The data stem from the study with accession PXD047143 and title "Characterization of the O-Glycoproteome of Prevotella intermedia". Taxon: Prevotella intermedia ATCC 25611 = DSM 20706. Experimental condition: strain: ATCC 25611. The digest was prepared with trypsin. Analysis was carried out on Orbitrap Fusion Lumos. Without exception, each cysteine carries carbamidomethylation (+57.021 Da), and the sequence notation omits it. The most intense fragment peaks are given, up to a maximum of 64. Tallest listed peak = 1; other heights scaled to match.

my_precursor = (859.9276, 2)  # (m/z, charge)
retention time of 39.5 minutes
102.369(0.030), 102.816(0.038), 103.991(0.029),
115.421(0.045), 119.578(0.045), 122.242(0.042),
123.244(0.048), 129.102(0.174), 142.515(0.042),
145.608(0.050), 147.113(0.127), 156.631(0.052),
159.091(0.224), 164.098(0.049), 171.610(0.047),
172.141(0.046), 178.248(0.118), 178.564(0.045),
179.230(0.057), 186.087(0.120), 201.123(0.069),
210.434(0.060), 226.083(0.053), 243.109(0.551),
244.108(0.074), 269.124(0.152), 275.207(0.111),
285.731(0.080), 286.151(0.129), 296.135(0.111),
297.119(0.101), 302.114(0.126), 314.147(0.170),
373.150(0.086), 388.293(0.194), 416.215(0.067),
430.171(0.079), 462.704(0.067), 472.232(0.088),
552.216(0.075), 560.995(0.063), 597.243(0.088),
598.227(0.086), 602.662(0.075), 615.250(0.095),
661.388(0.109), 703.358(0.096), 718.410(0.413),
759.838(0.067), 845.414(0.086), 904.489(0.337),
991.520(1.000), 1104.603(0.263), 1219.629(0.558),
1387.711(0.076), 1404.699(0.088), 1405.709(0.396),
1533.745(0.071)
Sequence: ANGAWDISWGGTDLKK
Estimated confidence: 0.99
Runners-up: none
PTMs: none
Matched intensity: 77%
Backbone bonds with an ion: 12 of 15
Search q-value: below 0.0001
Neutral mass: 1717.841 Da
Order taken from the database: A1-N2, G11-D13
Matched peaks:
102.369(0.030) [n/a], 102.816(0.038) [n/a], 103.991(0.029) [n/a],
115.421(0.045) [n/a], 119.578(0.045) [n/a], 122.242(0.042) [n/a],
123.244(0.048) [n/a], 129.102(0.174) [y1-H2O], 142.515(0.042) [n/a],
145.608(0.050) [n/a], 147.113(0.127) [y1], 156.631(0.052) [n/a],
159.091(0.224) [Imm-W], 164.098(0.049) [n/a], 171.610(0.047) [n/a],
172.141(0.046) [n/a], 178.248(0.118) [n/a], 178.564(0.045) [n/a],
179.230(0.057) [n/a], 186.087(0.120) [b2], 201.123(0.069) [internal-IS],
210.434(0.060) [n/a], 226.083(0.053) [b3-NH3], 243.109(0.551) [b3],
244.108(0.074) [internal-WG], 269.124(0.152) [n/a], 275.207(0.111) [y2],
285.731(0.080) [n/a], 286.151(0.129) [a4], 296.135(0.111) [b4-H2O],
297.119(0.101) [b4-NH3], 302.114(0.126) [internal-WD], 314.147(0.170) [b4],
373.150(0.086) [internal-AWD], 388.293(0.194) [y3], 416.215(0.067) [n/a],
430.171(0.079) [internal-GAWD], 462.704(0.067) [n/a], 472.232(0.088) [n/a],
552.216(0.075) [n/a], 560.995(0.063) [n/a], 597.243(0.088) [b6-H2O],
598.227(0.086) [b6-NH3], 602.662(0.075) [n/a], 615.250(0.095) [b6],
661.388(0.109) [y6], 703.358(0.096) [y12++], 718.410(0.413) [y7],
759.838(0.067) [n/a], 845.414(0.086) [n/a], 904.489(0.337) [y8],
991.520(1.000) [y9], 1104.603(0.263) [y10], 1219.629(0.558) [y11],
1387.711(0.076) [y12-H2O], 1404.699(0.088) [n/a], 1405.709(0.396) [y12],
1533.745(0.071) [n/a]